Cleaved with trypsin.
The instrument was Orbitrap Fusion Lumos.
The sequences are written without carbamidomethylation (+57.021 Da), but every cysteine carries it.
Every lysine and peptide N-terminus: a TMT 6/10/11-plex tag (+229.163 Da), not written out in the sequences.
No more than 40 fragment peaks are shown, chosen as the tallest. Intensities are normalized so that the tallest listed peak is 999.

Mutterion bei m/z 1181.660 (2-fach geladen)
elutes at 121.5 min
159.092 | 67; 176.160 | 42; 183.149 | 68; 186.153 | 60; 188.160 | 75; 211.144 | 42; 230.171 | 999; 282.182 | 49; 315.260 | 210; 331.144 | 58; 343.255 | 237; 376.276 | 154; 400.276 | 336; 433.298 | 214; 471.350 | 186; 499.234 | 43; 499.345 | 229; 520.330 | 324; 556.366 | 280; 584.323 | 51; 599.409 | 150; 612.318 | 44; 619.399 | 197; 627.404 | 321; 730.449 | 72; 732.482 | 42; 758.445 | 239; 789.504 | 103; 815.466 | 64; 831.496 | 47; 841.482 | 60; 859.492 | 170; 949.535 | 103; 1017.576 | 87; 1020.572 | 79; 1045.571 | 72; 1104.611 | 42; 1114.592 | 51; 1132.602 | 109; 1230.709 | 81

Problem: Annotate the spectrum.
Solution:
230.17  cleaved tag
400.28  b2
520.33  y3
627.40  b5
556.37  b4
758.45  b6
343.26  b1
499.35  b3
433.30  y2
315.26  a1
619.40  y4
471.35  a3
859.49  b7
376.28  y1
599.41  a5
1132.60  b9
949.54  y7
789.50  y6
1017.58  a8
1230.71  y10
1020.57  y8
730.45  a6
1045.57  b8
183.15  PL-CO internal
159.09  immonium W
841.48  b7-H2O
331.14  CGI internal
1114.59  b9-H2O
282.18  PLA internal
831.50  a7
612.32  PLACGI internal
499.23  PLACG internal
211.14  PL internal
732.48  y5
1104.61  a9

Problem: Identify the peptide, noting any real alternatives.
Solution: IGVGAMTWSPLACGIVSGK
Certainty: confident

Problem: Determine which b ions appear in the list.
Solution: b1, b2, b3, b4, b5, b6, b7, b8 and b9.